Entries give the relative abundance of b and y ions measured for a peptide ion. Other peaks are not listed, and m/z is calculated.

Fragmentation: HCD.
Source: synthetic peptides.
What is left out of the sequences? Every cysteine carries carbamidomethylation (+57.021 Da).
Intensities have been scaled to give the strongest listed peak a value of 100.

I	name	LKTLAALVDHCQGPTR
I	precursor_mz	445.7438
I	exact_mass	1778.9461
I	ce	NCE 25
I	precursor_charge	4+
Peak, Product m/z, abundance, Ion
1, 175.119, 3.00, y1
2, 242.186, 2.00, b2
3, 276.167, 2.00, y2
4, 299.700, 3.00, b6(2+)
5, 357.166, 6.00, y9(3+)
6, 373.219, 7.00, y3
7, 394.861, 5.00, y10(3+)
8, 428.198, 18.99, y7(2+)
9, 430.241, 10.00, y4
10, 456.318, 1.00, b4
11, 485.712, 46.00, y8(2+)
12, 527.355, 11.00, b5
13, 535.246, 100.00, y9(2+)
14, 556.295, 3.00, y15(3+)
15, 558.299, 5.00, y5
16, 591.788, 41.99, y10(2+)
17, 598.392, 36.01, b6
18, 611.834, 2.00, b11(2+)
19, 627.306, 23.00, y11(2+)
20, 662.825, 6.00, y12(2+)
21, 711.476, 10.00, b7
22, 718.330, 9.00, y6
23, 855.389, 2.00, y7
24, 970.416, 3.00, y8

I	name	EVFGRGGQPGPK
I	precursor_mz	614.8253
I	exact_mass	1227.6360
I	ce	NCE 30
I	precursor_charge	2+
Peak, Product m/z, abundance, Ion
1, 147.113, 6.00, y1
2, 229.118, 15.00, b2
3, 244.166, 52.00, y2
4, 301.187, 11.00, y3
5, 398.240, 85.99, y4
6, 416.209, 6.00, b8(2+)
7, 427.236, 3.00, y9(2+)
8, 493.246, 5.00, b10(2+)
9, 500.770, 31.01, y10(2+)
10, 541.773, 2.00, b11(2+)
11, 550.304, 38.99, y11(2+)
12, 589.309, 9.00, b5
13, 640.341, 15.00, y7
14, 703.352, 7.00, b7
15, 831.411, 100.00, b8
16, 853.464, 9.00, y9
17, 985.485, 56.01, b10
18, 1000.532, 26.00, y10

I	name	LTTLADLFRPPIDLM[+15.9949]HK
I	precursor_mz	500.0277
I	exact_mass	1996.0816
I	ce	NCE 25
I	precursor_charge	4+
Peak, Product m/z, abundance, Ion
1, 147.113, 1.00, y1
2, 215.139, 39.99, b2
3, 272.649, 8.00, y4(2+)
4, 284.172, 1.00, y2
5, 316.187, 2.00, b3
6, 431.207, 2.00, y3
7, 461.592, 5.00, y11(3+)
8, 483.758, 3.00, y8(2+)
9, 499.934, 2.00, y12(3+)
10, 516.298, 2.00, b9(2+)
11, 523.613, 6.00, y13(3+)
12, 544.291, 5.00, y4
13, 561.308, 7.00, y14(3+)
14, 561.808, 6.00, y9(2+)
15, 594.991, 9.00, y15(3+)
16, 615.335, 1.00, b6
17, 617.666, 1.00, b16(3+)
18, 628.673, 4.00, y16(3+)
19, 635.342, 28.00, y10(2+)
20, 659.318, 8.00, y5
21, 691.884, 18.01, y11(2+)
22, 727.406, 1.00, b13(2+)
23, 749.398, 43.99, y12(2+)
24, 784.916, 100.00, y13(2+)
25, 841.458, 18.99, y14(2+)
26, 966.508, 3.00, y8

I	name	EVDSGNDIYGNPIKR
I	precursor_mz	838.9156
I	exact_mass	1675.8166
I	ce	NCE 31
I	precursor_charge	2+
Peak, Product m/z, abundance, Ion
1, 175.119, 32.01, y1
2, 229.118, 13.00, b2
3, 303.214, 17.00, y2
4, 431.177, 10.00, b4
5, 513.351, 45.00, y4
6, 602.242, 11.00, b6
7, 623.831, 18.99, y11(2+)
8, 627.394, 11.00, y5
9, 667.347, 34.01, y12(2+)
10, 684.415, 60.99, y6
11, 717.269, 13.00, b7
12, 724.860, 21.00, y13(2+)
13, 847.478, 100.00, y7
14, 960.562, 36.01, y8
15, 1075.589, 28.00, y9
16, 1246.654, 21.00, y11
17, 1333.686, 12.00, y12

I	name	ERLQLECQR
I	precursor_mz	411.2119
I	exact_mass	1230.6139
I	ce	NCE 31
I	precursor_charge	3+
Peak, Product m/z, abundance, Ion
1, 175.119, 20.00, y1
2, 232.108, 3.00, y3(2+)
3, 264.150, 4.00, b4(2+)
4, 286.151, 31.01, b2
5, 303.178, 17.00, y2
6, 399.235, 17.00, b3
7, 463.208, 100.00, y3
8, 527.294, 75.00, b4
9, 551.793, 2.00, y8(2+)
10, 592.251, 66.02, y4
11, 640.378, 18.01, b5
12, 705.335, 22.00, y5
13, 769.420, 4.00, b6

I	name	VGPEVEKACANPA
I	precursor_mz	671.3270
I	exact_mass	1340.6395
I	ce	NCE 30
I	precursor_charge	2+
Peak, Product m/z, abundance, Ion
1, 157.097, 2.00, b2
2, 187.108, 100.00, y2
3, 301.151, 6.00, y3
4, 383.193, 7.00, b4
5, 482.261, 5.00, b5
6, 578.277, 2.00, b11(2+)
7, 593.282, 12.00, y11(2+)
8, 611.304, 4.00, b6
9, 621.793, 2.00, y12(2+)
10, 731.350, 3.00, y7
11, 739.398, 2.00, b7
12, 810.436, 3.00, b8
13, 860.393, 8.00, y8
14, 959.461, 7.00, y9
15, 970.466, 2.00, b9
16, 1041.503, 5.00, b10
17, 1088.504, 1.00, y10
18, 1155.546, 22.00, b11
19, 1242.578, 1.00, y12

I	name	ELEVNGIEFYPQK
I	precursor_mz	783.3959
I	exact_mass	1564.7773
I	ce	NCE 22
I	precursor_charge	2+
Peak, Product m/z, abundance, Ion
1, 147.113, 7.00, y1
2, 243.134, 20.00, b2
3, 275.171, 3.00, y2
4, 372.177, 38.99, b3
5, 372.224, 100.00, y3
6, 471.245, 15.00, b4
7, 535.287, 29.00, y4
8, 548.277, 3.00, y9(2+)
9, 585.288, 8.00, b5
10, 597.811, 4.00, y10(2+)
11, 642.309, 4.00, b6
12, 662.333, 8.00, y11(2+)
13, 682.356, 15.00, y5
14, 718.875, 1.00, y12(2+)
15, 755.393, 7.00, b7
16, 811.398, 40.99, y6
17, 884.436, 3.00, b8
18, 924.483, 8.00, y7
19, 981.504, 32.01, y8
20, 1031.504, 4.00, b9
21, 1095.547, 47.00, y9
22, 1194.615, 25.00, y10
23, 1323.658, 11.00, y11
24, 1419.679, 1.00, b12

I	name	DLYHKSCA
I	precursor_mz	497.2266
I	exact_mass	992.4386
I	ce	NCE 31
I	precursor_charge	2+
Peak, Product m/z, abundance, Ion
1, 229.118, 37.99, b2
2, 250.086, 22.00, y2
3, 301.639, 48.00, y5(2+)
4, 337.118, 8.00, y3
5, 383.171, 81.01, y6(2+)
6, 439.713, 18.99, y7(2+)
7, 452.703, 5.00, b7(2+)
8, 465.213, 74.02, y4
9, 529.241, 10.00, b4
10, 602.271, 100.00, y5
11, 657.336, 7.00, b5
12, 744.367, 7.00, b6
13, 765.335, 60.99, y6

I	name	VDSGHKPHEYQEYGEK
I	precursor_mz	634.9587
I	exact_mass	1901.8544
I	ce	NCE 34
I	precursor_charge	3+
Peak, Product m/z, abundance, Ion
1, 147.113, 46.00, y1
2, 167.092, 6.00, y3(2+)
3, 215.103, 56.01, b2
4, 276.155, 9.00, y2
5, 302.135, 4.00, b3
6, 333.177, 39.99, y3
7, 429.714, 12.00, b8(2+)
8, 458.706, 2.00, y7(2+)
9, 494.236, 12.00, b9(2+)
10, 496.240, 56.01, y4
11, 523.227, 2.00, y8(2+)
12, 575.767, 9.00, b10(2+)
13, 591.757, 21.00, y9(2+)
14, 624.310, 10.00, b6
15, 625.283, 25.00, y5
16, 639.797, 12.00, b11(2+)
17, 640.283, 33.01, y10(2+)
18, 704.331, 40.99, y11(2+)
19, 721.363, 2.00, b7
20, 753.341, 21.00, y6
21, 772.860, 14.00, y12(2+)
22, 785.850, 4.00, b13(2+)
23, 801.371, 18.01, y13(2+)
24, 814.360, 10.00, b14(2+)
25, 844.887, 52.00, y14(2+)
26, 858.422, 4.00, b8
27, 878.882, 5.00, b15(2+)
28, 902.400, 58.01, y15(2+)
29, 916.405, 45.00, y7
30, 987.464, 2.00, b9
31, 1045.447, 35.01, y8
32, 1150.528, 4.00, b10
33, 1182.506, 13.00, y9
34, 1279.559, 100.00, y10
35, 1407.654, 8.00, y11